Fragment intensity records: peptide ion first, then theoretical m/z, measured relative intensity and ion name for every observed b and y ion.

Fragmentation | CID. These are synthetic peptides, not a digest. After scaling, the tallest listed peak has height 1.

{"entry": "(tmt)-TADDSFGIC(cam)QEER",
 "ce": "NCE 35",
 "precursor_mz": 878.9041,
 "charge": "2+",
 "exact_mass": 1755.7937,
 "peaks": {"1125.50": [1.00, "y9"],"632.31": [0.90, "b4"],"1240.53": [0.62, "y10"],"517.28": [0.48, "b3"],"1036.51": [0.20, "b8"],"1453.65": [0.20, "b11"],"1582.69": [0.14, "b12"],"721.29": [0.13, "y5"],"1426.59": [0.12, "y12"],"923.43": [0.11, "b7"],"834.38": [0.09, "y6"],"866.41": [0.08, "b6"],"891.40": [0.08, "y7"],"1038.47": [0.08, "y8"],"1196.55": [0.08, "b9"],"304.16": [0.07, "y2"],"719.34": [0.07, "b5"],"1355.55": [0.07, "y11"],"331.22": [0.06, "b1"],"402.26": [0.06, "b2"],"1324.60": [0.05, "b10"],"561.26": [0.04, "y4"],"433.20": [0.01, "y3"]}}

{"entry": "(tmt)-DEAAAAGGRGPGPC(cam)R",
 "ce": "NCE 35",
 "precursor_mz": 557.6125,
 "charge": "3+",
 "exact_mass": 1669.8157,
 "peaks": {"758.39": [1.00, "b6"],"748.86": [0.50, "b14 2+"],"514.77": [0.49, "b9 2+"],"663.82": [0.49, "y14 2+"],"643.30": [0.42, "y6"],"687.35": [0.41, "b5"],"616.31": [0.38, "b4"],"599.30": [0.33, "y13 2+"],"620.32": [0.32, "b12 2+"],"545.28": [0.20, "b3"],"586.28": [0.20, "y5"],"543.28": [0.16, "b10 2+"],"474.24": [0.15, "b2"],"345.20": [0.13, "b1"],"489.22": [0.10, "y4"],"175.12": [0.07, "y1"],"432.20": [0.07, "y3"],"528.26": [0.06, "y11 2+"],"815.41": [0.06, "b7"],"492.74": [0.05, "y10 2+"],"872.43": [0.04, "b8"],"293.64": [0.03, "y5 2+"],"428.71": [0.03, "y8 2+"],"591.81": [0.03, "b11 2+"],"668.84": [0.03, "b13 2+"],"322.15": [0.02, "y6 2+"],"400.20": [0.02, "y7 2+"],"457.22": [0.02, "y9 2+"],"335.15": [0.01, "y2"],"563.78": [0.01, "y12 2+"]}}

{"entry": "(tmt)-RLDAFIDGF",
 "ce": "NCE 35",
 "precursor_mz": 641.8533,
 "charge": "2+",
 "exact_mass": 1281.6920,
 "peaks": {"530.80": [1.00, "b7 2+"],"559.31": [0.25, "b8 2+"],"614.38": [0.19, "b3"],"473.29": [0.11, "b6 2+"],"416.75": [0.05, "b5 2+"],"832.49": [0.04, "b5"],"945.57": [0.04, "b6"],"669.32": [0.03, "y6"],"343.21": [0.02, "b4 2+"],"598.29": [0.02, "y5"],"1060.60": [0.02, "b7"],"223.11": [0.01, "y2"],"386.27": [0.01, "b1"],"451.22": [0.01, "y4"],"499.36": [0.01, "b2"],"685.42": [0.01, "b4"],"1117.62": [0.01, "b8"]}}

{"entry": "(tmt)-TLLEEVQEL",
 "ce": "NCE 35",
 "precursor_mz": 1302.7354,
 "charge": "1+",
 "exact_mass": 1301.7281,
 "peaks": {"1171.64": [1.00, "b8"],"914.54": [0.63, "b6"],"815.47": [0.60, "b5"],"1042.60": [0.48, "b7"],"686.43": [0.24, "b4"],"557.39": [0.11, "b3"],"444.30": [0.06, "b2"]}}

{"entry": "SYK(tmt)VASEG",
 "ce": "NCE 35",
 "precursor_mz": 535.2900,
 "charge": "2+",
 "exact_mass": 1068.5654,
 "peaks": {"778.47": [1.00, "b5"],"497.77": [0.88, "b7 2+"],"865.50": [0.43, "b6"],"707.43": [0.42, "b4"],"608.36": [0.41, "b3"],"433.25": [0.40, "b6 2+"],"292.11": [0.34, "y3"],"462.22": [0.32, "y5"],"389.74": [0.14, "b5 2+"],"363.15": [0.13, "y4"],"819.48": [0.12, "y6"],"205.08": [0.08, "y2"],"410.24": [0.06, "y6 2+"],"251.10": [0.03, "b2"],"491.77": [0.03, "y7 2+"],"354.22": [0.02, "b4 2+"]}}